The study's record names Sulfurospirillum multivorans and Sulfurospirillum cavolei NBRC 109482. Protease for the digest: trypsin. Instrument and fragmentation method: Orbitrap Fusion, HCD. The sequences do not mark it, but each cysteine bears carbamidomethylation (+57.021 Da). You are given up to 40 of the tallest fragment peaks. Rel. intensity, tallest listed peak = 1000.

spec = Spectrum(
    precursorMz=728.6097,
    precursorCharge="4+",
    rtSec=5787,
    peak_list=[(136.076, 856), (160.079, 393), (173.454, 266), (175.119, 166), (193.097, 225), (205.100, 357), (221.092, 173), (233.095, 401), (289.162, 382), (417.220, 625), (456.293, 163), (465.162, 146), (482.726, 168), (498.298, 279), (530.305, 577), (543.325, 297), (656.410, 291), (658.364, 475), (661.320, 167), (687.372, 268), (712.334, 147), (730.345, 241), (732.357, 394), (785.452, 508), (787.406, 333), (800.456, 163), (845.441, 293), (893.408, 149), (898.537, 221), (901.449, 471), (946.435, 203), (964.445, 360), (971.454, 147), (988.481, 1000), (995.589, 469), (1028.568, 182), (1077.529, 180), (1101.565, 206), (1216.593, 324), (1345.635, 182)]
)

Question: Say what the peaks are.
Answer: 988.481 y8+ | 136.076 imm. Y | 417.220 y3+ | 530.305 y4+ | 658.364 y5+ | 901.449 y7+ | 233.095 b2+ | 289.162 y2+ | 964.445 b9+ | 205.100 a2+ | 787.406 y6+ | 1216.593 y10+ | 730.345 b7+ | 193.097 GY-CO internal | 1101.565 y9+ | 946.435 b9-H2O+ | 1345.635 y11+ | 1077.529 b10+ | 221.092 GY internal | 661.320 PDTALY internal | 175.119 y1+ | 893.408 b8+ | 971.454 y8-NH3+ | 712.334 b7-H2O+ | 465.162 GYED internal

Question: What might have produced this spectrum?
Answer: MTPDTALYALVGIGYEDLSNEQLQNR (prob. 0.99)

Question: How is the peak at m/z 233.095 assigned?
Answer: The signal at m/z 233.095 is annotated b2+: the first 2 residues (MT), charge 1+.

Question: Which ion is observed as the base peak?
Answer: The m/z 988.481 peak is y8+, meaning the last 8 residues (SNEQLQNR), charge 1+.

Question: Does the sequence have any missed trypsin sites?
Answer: The peptide contains none.